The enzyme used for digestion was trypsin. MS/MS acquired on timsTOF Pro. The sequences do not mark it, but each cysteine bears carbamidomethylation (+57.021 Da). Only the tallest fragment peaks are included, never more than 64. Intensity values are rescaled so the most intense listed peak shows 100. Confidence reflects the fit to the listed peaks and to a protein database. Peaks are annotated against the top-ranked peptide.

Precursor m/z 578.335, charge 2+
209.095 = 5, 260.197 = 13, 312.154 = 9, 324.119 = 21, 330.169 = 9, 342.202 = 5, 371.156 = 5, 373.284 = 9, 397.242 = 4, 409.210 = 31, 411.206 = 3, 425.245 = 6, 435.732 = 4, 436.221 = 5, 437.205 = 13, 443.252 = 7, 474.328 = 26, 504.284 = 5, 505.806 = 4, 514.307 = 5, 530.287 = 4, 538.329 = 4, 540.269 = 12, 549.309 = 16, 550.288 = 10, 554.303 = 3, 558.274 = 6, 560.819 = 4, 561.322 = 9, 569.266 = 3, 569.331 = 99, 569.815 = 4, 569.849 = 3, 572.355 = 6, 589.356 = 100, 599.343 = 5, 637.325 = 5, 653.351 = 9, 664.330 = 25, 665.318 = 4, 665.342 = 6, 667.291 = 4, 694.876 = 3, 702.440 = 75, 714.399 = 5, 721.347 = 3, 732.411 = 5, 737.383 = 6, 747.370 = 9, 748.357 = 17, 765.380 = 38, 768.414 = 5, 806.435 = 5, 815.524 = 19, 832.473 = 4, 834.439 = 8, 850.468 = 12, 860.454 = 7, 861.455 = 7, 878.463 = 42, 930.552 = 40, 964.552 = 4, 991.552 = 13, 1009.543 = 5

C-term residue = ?
Lysine (K)

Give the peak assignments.
m/z 209.095: b2-NH3
m/z 260.197: y2
m/z 312.154: internal-IDT-H2O
m/z 324.119: b3-NH3
m/z 330.169: internal-IDT
m/z 342.202: internal-DLI
m/z 373.284: y3
m/z 436.221: b4-H2O
m/z 437.205: b4-NH3
m/z 443.252: internal-LIDT
m/z 474.328: y4
m/z 514.307: y9++
m/z 549.309: b5-H2O
m/z 550.288: b5-NH3
m/z 569.331: p-H2O++
m/z 589.356: y5
m/z 664.330: b6-H2O
m/z 665.318: b6-NH3
m/z 702.440: y6
m/z 765.380: b7-H2O
m/z 815.524: y7
m/z 878.463: b8-H2O
m/z 930.552: y8
m/z 991.552: b9-H2O

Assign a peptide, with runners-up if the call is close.
QPDLIDTILK, probability 99%